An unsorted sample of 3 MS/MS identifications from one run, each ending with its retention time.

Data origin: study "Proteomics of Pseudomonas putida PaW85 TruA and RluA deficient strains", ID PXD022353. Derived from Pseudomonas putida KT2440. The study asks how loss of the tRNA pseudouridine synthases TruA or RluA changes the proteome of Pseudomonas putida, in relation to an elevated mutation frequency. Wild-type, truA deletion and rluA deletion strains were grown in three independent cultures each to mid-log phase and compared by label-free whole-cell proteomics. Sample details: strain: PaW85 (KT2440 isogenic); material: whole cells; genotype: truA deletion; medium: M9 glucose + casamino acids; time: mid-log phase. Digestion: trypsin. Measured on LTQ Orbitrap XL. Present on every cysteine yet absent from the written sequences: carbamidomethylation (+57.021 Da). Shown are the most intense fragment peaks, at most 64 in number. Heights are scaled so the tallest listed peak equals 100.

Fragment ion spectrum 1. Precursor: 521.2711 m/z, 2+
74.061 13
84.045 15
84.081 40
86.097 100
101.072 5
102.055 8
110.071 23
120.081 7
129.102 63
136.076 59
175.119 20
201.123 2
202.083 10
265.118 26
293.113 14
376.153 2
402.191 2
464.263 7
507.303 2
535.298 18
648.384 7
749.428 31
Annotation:
175.119 y1
464.263 y4
535.298 y5
648.384 y6
749.428 y7
293.113 b2
376.153 b3-H2O
265.118 a2
74.061 immonium T
84.045 immonium E-H2O
86.097 immonium L/I
102.055 immonium E
120.081 immonium F
136.076 immonium Y
Peptide: YETLAAFAR (prob. 0.99)
RT: 133.0 min

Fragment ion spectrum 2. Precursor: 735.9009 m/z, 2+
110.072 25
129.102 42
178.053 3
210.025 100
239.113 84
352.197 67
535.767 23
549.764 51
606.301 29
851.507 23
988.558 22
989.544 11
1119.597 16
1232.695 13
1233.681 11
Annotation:
851.507 y8
988.558 y9
1119.597 y10
1232.695 y11
239.113 b2
352.197 b3
549.764 b10 2+
606.301 b11 2+
129.102 y1-H2O
110.072 immonium H
Peptide: THLMHAVGNHLLK (prob. 0.99)
RT: 67.1 min

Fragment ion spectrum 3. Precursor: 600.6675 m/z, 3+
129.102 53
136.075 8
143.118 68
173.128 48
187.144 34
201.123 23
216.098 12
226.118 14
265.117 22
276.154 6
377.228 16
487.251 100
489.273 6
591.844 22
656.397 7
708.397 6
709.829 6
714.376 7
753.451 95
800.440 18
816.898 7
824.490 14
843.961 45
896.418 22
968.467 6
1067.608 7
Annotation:
276.154 y2
656.397 y6
753.451 y7
377.228 y7 2+
824.490 y8
1067.608 y10
800.440 y15 2+
843.961 y16 2+
201.123 b2
487.251 b5
129.102 y1-H2O
173.128 a2
216.098 int(NT)
Peptide: LSNTAFVDKAPPAVIEK (prob. 0.99)
RT: 114.4 min